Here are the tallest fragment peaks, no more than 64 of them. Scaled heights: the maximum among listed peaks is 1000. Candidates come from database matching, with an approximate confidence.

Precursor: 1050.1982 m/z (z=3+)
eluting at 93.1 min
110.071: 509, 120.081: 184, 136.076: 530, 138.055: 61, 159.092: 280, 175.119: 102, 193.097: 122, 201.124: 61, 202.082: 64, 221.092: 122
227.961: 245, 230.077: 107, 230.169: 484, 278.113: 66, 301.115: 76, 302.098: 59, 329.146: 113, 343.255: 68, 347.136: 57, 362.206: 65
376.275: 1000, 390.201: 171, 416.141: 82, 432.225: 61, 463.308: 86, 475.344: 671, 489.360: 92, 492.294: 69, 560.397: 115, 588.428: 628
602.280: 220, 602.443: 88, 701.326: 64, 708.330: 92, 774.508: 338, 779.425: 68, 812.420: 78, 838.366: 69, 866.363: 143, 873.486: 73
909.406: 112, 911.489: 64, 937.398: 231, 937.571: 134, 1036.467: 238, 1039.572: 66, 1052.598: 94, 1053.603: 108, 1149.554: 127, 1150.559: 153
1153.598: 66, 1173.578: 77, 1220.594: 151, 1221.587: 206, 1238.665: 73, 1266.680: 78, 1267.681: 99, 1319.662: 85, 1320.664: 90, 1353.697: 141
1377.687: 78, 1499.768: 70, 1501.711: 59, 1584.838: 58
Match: NDVDGLDHAVLAVGYGSINGEDYWLVK[+229.1629]
Conf.: 0.99
Mods: a TMT 6/10/11-plex tag on K27
Error: +0.4 ppm
Bonds covered: 15 of 26
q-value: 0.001
From protein: 26-29kD-proteinase (CtsK1, Q9V3U6)
Position in protein: 490-516
Species: Drosophila melanogaster
Fragment ions:
110.071: 509 immonium H, 120.081: 184 ?, 136.076: 530 immonium Y, 138.055: 61 ?, 159.092: 280 immonium W, 175.119: 102 ?, 193.097: 122 internal GY-CO, 201.124: 61 internal SI, 202.082: 64 a2+, 221.092: 122 internal GY
227.961: 245 ?, 230.077: 107 b2+, 230.169: 484 cleaved tag, 278.113: 66 internal GYG, 301.115: 76 internal NGE, 302.098: 59 internal GED, 329.146: 113 b3+, 343.255: 68 ?, 347.136: 57 ?, 362.206: 65 ?
376.275: 1000 y1+, 390.201: 171 ?, 416.141: 82 internal NGED, 432.225: 61 ?, 463.308: 86 ?, 475.344: 671 y2+, 489.360: 92 ?, 492.294: 69 ?, 560.397: 115 ?, 588.428: 628 y3+
602.280: 220 b12-NH3++, 602.443: 88 ?, 701.326: 64 ?, 708.330: 92 ?, 774.508: 338 y4+, 779.425: 68 ?, 812.420: 78 ?, 838.366: 69 a8+, 866.363: 143 b8+, 873.486: 73 ?
909.406: 112 a9+, 911.489: 64 ?, 937.398: 231 b9+, 937.571: 134 y5+, 1036.467: 238 b10+, 1039.572: 66 ?, 1052.598: 94 y6+, 1053.603: 108 y6+ isotope, 1149.554: 127 b11+, 1150.559: 153 b11+ isotope
1153.598: 66 ?, 1173.578: 77 ?, 1220.594: 151 b12+, 1221.587: 206 b12+ isotope, 1238.665: 73 y8+, 1266.680: 78 ?, 1267.681: 99 ?, 1319.662: 85 b13+, 1320.664: 90 b13+ isotope, 1353.697: 141 ?
1377.687: 78 ?, 1499.768: 70 ?, 1501.711: 59 ?, 1584.838: 58 ?

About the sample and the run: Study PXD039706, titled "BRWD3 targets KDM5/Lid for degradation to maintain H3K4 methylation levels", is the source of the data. The sample was taken from Drosophila melanogaster. Conditions of this sample: material: embryos; time: 18-24 h after egg laying; extract: anti-HA immunoprecipitation; mixed conditions: BRWD3-HA IP and Oregon-R control IP, 3 replicates each. Digest: trypsin. Instrument: Orbitrap Fusion, HCD.